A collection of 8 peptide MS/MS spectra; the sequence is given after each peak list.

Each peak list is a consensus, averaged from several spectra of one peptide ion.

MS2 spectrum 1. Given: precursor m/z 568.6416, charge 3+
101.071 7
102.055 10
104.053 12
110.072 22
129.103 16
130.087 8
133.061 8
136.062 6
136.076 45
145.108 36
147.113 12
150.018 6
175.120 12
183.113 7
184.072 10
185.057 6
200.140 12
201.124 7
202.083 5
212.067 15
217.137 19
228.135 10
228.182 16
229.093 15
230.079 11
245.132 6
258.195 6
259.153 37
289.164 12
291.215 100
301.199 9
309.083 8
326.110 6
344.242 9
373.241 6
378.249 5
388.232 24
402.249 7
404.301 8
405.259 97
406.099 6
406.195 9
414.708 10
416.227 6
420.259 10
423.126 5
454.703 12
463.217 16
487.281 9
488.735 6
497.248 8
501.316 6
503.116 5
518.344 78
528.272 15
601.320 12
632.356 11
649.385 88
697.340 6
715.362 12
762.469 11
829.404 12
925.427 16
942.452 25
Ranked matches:
  [iTRAQ4plex]-NINNNNNIMLNK[iTRAQ4plex] | 99%
Modifications: an iTRAQ 4-plex tag on the N-terminus and an iTRAQ 4-plex tag on K12
Theoretical neutral mass: 1702.9028 Da
Order not shown by the fragments: I2-N7
Fragment ions:
104.053  Imm-M
145.108  intact tag
200.140  internal IN-CO
217.137  internal IM-CO
228.135  internal IN
229.093  internal NN
245.132  internal IM
259.153  b1
291.215  y1
344.242  a2
388.232  y2-NH3
405.259  y2
501.316  y3-NH3
518.344  y3
632.356  y4-NH3
649.385  y4
697.340  b5-NH3
762.469  y5
925.427  b7-NH3
942.452  b7

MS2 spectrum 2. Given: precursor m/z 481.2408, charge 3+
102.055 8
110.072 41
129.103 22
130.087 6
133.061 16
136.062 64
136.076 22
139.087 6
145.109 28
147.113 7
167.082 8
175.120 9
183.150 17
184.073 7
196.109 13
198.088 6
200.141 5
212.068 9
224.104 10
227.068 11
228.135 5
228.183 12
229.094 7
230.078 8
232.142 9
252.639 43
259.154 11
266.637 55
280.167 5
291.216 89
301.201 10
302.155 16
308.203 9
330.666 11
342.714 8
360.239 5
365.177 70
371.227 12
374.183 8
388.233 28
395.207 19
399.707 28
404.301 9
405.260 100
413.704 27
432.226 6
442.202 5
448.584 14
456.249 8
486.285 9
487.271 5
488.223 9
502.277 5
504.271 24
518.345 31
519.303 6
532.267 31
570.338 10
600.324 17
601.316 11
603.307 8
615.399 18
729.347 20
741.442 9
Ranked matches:
  [iTRAQ4plex]-SYHAGS[Phospho]PINK[iTRAQ4plex] | 99%
Modifications: an iTRAQ 4-plex tag on the N-terminus, phosphorylation on S6 and an iTRAQ 4-plex tag on K10
Theoretical neutral mass: 1440.7006 Da
Order not shown by the fragments: none
Fragment ions:
110.072  Imm-H
136.076  Imm-Y
145.109  intact tag
200.141  internal IN-CO
228.135  internal IN
232.142  b1
266.637  b3 2+
291.216  y1
302.155  b4 2+
308.203  y4 2+
330.666  b5 2+
342.714  y5-H3PO4 2+
365.177  b6-H3PO4 2+
371.227  y6-H3PO4 2+
388.233  y2-NH3
395.207  b2
405.260  y2
413.704  b7-H3PO4 2+
448.584  p-H3PO4 3+
504.271  a3
518.345  y3
532.267  b3
603.307  b4
615.399  y4
729.347  b6-H3PO4
741.442  y6-H3PO4

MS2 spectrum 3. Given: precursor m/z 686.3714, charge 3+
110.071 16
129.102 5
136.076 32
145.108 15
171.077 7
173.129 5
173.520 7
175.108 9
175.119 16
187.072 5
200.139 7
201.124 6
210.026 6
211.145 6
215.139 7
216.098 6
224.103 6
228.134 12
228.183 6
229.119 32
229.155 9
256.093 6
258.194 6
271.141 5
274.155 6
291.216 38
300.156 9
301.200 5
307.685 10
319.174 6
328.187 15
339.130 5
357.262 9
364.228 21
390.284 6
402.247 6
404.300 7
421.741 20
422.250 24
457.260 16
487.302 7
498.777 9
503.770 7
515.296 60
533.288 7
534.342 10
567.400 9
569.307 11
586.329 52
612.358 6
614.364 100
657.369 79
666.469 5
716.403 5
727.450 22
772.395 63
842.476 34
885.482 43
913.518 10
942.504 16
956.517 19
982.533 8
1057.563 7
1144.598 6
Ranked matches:
  [iTRAQ4plex]-SSPVVIDASTAIDAPSNLR | 99%
Modifications: an iTRAQ 4-plex tag on the N-terminus
Theoretical neutral mass: 2056.0922 Da
Order not shown by the fragments: S1-S2, P3-V4, P15-S16, N17-L18
Fragment ions:
145.108  intact tag
175.119  y1
187.072  internal DA
200.139  internal NL-CO
201.124  internal ID-CO
228.134  internal NL
229.119  internal ID
300.156  internal IDA
319.174  b2
328.187  internal VID
402.247  y3
487.302  a4
515.296  b4
569.307  y5-NH3
586.329  y5
614.364  b5
657.369  y6
727.450  b6
772.395  y7
842.476  b7
885.482  y8
913.518  b8
956.517  y9
982.533  b9-H2O
1057.563  y10
1144.598  y11

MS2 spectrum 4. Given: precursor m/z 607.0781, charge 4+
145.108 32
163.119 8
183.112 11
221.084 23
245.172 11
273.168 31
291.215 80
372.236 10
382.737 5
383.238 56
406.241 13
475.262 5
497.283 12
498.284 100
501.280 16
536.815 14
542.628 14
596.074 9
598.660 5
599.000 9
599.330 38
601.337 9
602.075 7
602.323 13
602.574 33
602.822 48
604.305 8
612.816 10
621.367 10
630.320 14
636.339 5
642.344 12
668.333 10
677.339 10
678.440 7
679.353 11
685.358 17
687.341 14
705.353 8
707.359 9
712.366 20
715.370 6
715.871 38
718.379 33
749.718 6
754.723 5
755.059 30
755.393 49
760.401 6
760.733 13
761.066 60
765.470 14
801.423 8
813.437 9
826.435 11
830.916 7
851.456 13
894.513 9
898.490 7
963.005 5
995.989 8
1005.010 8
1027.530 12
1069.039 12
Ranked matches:
  [iTRAQ4plex]-QVEEGIK[iTRAQ4plex]ENDTESK[iTRAQ4plex]DK[iTRAQ4plex] | 99%
Modifications: an iTRAQ 4-plex tag on the N-terminus, an iTRAQ 4-plex tag on K7, an iTRAQ 4-plex tag on K14 and an iTRAQ 4-plex tag on K16
Theoretical neutral mass: 2424.2831 Da
Order not shown by the fragments: N9-D10
Fragment ions:
145.108  intact tag
245.172  a1
273.168  b1
291.215  y1
372.236  b2
383.238  y4 2+
406.241  y2
475.262  internal SK[iTRAQ4plex]D
498.284  y6 2+
501.280  b3
536.815  b7 2+
542.628  y10 3+
599.330  y12 3+
601.337  b8 2+
602.323  a4
602.574  p-H2O 4+
602.822  p-NH3 4+
604.305  y8-NH3 2+
612.816  y8 2+
630.320  b4
642.344  y13 3+
668.333  y9-H2O 2+
677.339  y9 2+
678.440  y3
685.358  y14 3+
687.341  b5
707.359  b10-NH3 2+
712.366  b15 3+
715.871  b10 2+
718.379  y15 3+
765.470  y4
813.437  y10 2+
830.916  b12 2+
894.513  y5
898.490  y12 2+
963.005  y13 2+
1027.530  y14 2+

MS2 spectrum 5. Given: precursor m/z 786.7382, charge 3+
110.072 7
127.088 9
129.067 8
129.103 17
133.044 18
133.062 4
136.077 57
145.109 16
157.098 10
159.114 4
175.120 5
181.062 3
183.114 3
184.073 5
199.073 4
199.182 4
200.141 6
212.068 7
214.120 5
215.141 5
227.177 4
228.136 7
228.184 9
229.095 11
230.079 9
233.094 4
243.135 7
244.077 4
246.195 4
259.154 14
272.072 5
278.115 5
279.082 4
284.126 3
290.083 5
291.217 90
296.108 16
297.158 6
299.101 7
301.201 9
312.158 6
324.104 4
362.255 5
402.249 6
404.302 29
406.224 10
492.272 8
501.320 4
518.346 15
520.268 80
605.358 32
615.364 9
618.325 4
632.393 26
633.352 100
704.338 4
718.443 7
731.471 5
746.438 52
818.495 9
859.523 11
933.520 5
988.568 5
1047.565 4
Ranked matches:
  [iTRAQ4plex]-NFNLLLEC[Carbamidomethyl]YNDSVNNIK[iTRAQ4plex] | 99%
Modifications: an iTRAQ 4-plex tag on the N-terminus, carbamidomethylation on C8 and an iTRAQ 4-plex tag on K17
Theoretical neutral mass: 2357.1929 Da
Order not shown by the fragments: C8-Y9, S12-V13
Fragment ions:
133.044  Imm-C(cam)
136.077  Imm-Y
145.109  intact tag
199.182  internal LL-CO
200.141  internal NL-CO
214.120  internal VN
215.141  internal LE-CO
227.177  internal LL
228.136  internal NL
229.095  internal NN
230.079  internal ND
243.135  internal LE
259.154  b1
272.072  internal EC[Carbamidomethyl]-H2O
278.115  internal YN
290.083  internal EC[Carbamidomethyl]
291.217  y1
296.108  internal C[Carbamidomethyl]Y-CO
324.104  internal C[Carbamidomethyl]Y
404.302  y2
406.224  b2
492.272  a3
501.320  y3-NH3
518.346  y3
520.268  b3
605.358  a4
615.364  y4-NH3
632.393  y4
633.352  b4
718.443  a5
746.438  b5
818.495  y6
859.523  b6
933.520  y7
988.568  b7
1047.565  y8

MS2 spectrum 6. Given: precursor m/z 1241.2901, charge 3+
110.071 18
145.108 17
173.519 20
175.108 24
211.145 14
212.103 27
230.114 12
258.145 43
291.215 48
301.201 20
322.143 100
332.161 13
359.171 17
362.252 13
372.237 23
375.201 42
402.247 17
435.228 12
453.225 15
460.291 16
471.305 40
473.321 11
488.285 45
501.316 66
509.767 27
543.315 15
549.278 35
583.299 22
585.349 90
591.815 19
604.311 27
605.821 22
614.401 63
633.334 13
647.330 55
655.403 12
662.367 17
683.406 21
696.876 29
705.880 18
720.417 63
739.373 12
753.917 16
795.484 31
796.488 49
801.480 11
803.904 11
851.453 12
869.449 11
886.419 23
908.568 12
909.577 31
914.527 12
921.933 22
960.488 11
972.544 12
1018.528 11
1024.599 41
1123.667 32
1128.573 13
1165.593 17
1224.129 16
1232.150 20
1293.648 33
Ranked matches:
  [iTRAQ4plex]-TEIPNFNHLLSIIAGDAPEDDDDSK[iTRAQ4plex]NSFSK[iTRAQ4plex] | 90%
Modifications: an iTRAQ 4-plex tag on the N-terminus, an iTRAQ 4-plex tag on K25 and an iTRAQ 4-plex tag on K30
Theoretical neutral mass: 3720.8484 Da
Order not shown by the fragments: T1-E2, P4-N7, I12-D16, P18-D23, S24-S29
Fragment ions:
110.071  Imm-H
145.108  intact tag
291.215  y1
322.143  internal SFS
359.171  internal PNF
375.201  b2
460.291  a3
488.285  b3
543.315  y7 2+
549.278  b8 2+
605.821  b9 2+
662.367  b10 2+
696.876  b11-H2O 2+
705.880  b11 2+
753.917  b12-NH3 2+
886.419  y13 2+
921.933  y14 2+
960.488  b7

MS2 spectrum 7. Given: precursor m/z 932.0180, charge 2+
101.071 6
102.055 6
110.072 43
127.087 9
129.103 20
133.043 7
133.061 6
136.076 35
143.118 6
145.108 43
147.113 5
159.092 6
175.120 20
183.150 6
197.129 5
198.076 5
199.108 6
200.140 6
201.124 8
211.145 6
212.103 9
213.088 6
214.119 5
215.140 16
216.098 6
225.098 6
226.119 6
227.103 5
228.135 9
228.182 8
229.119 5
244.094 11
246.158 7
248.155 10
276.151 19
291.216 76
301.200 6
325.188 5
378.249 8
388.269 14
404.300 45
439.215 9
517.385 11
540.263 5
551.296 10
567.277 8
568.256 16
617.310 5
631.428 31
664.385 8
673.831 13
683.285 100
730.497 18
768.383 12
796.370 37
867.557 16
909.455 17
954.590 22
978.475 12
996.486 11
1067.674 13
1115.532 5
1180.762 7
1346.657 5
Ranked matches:
  [iTRAQ4plex]-MYEDILSHVNILK[iTRAQ4plex] | 99%
Modifications: an iTRAQ 4-plex tag on the N-terminus and an iTRAQ 4-plex tag on K13
Theoretical neutral mass: 1862.0215 Da
Order not shown by the fragments: none
Fragment ions:
102.055  Imm-E
110.072  Imm-H
136.076  Imm-Y
145.108  intact tag
200.140  internal NI-CO
201.124  internal LS
214.119  internal VN
225.098  internal SH
228.135  internal NI
229.119  internal DI
248.155  a1
276.151  b1
291.216  y1
404.300  y2
439.215  b2
517.385  y3
540.263  a3
567.277  b8 2+
568.256  b3
631.428  y4
673.831  b10 2+
683.285  b4
730.497  y5
768.383  a5
796.370  b5
867.557  y6
909.455  b6
954.590  y7
978.475  b7-H2O
996.486  b7
1067.674  y8
1115.532  b8-H2O
1180.762  y9
1346.657  b10

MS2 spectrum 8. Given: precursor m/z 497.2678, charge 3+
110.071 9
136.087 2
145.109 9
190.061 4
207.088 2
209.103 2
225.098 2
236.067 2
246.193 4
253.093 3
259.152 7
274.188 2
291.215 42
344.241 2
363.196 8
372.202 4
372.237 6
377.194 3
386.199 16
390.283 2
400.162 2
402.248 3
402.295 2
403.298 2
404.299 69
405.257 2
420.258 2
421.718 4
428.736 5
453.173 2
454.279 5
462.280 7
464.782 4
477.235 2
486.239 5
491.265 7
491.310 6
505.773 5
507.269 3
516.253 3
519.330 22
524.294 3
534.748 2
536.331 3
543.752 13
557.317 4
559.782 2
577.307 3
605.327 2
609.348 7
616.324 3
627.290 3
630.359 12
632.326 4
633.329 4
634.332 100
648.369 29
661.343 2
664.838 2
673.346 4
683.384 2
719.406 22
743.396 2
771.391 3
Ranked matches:
  [iTRAQ4plex]-NLFDHAEDIK[iTRAQ4plex] | 99%
Modifications: an iTRAQ 4-plex tag on the N-terminus and an iTRAQ 4-plex tag on K10
Theoretical neutral mass: 1488.7816 Da
Order not shown by the fragments: F3-D4
Fragment ions:
110.071  Imm-H
145.109  intact tag
209.103  internal HA
225.098  internal DH-CO
253.093  internal DH
259.152  b1
274.188  y1-NH3
291.215  y1
344.241  a2
372.237  b2
377.194  b5-H2O 2+
386.199  b5 2+
400.162  internal FDH
404.299  y2
421.718  b6 2+
428.736  y6 2+
453.173  internal DHAE
477.235  b7-H2O 2+
486.239  b7 2+
491.265  p-H2O 3+
491.310  a3
519.330  y3
534.748  b8-H2O 2+
543.752  b8 2+
559.782  y8 2+
616.324  y9 2+
630.359  y4-H2O
634.332  b4
648.369  y4
719.406  y5
743.396  a5
771.391  b5

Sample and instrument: The sample was prepared from Plasmodium falciparum. Fragmentation was carried out by HCD.